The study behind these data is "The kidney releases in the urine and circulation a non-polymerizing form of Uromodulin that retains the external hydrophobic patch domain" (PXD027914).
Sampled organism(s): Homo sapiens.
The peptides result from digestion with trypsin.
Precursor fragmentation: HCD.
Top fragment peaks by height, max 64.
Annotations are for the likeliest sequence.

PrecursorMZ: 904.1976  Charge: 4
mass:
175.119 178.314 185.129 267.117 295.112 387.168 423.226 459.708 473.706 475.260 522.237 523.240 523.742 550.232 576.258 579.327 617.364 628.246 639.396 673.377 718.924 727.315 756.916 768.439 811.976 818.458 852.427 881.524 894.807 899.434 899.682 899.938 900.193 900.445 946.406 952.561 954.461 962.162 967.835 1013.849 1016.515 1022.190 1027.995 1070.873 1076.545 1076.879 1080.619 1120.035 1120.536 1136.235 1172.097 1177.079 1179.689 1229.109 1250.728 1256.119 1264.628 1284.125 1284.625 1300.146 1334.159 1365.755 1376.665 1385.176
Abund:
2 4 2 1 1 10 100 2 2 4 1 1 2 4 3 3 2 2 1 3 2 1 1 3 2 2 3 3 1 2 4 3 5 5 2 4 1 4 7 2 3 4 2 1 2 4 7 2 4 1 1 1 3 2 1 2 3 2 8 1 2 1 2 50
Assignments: y1+ (175.119), b3+ (387.168), y7++ (423.226), y12+++ (475.260), a4+ (522.237), b4+ (550.232), y5+ (576.258), PLDRP internal (579.327), y17+++ (673.377), precursor-NH3++++ (899.938), precursor-NH3++++ M+1 (900.193), precursor-NH3++++ M+2 (900.445), y25+++ (967.835), y26+++ (1022.190), y27+++ (1076.545), y27+++ M+1 (1076.879), b23-NH3++ (1376.665), b23++ (1385.176)
Plausible peptides:
* (-17.03)-QFQYYGYNAYLSDRLPLDRPLPDLRPSGC(+57.02)R - 90%
Modifications: cyclisation to pyroglutamate on the N-terminus and carbamidomethylation on C29; Error: +1.1 ppm; Matched intensity: 67%; Species: Homo sapiens; Order not shown by the fragments: Q1-Q3, G6-D13, R14-D18, R19-D23, L24-R25, P26-C29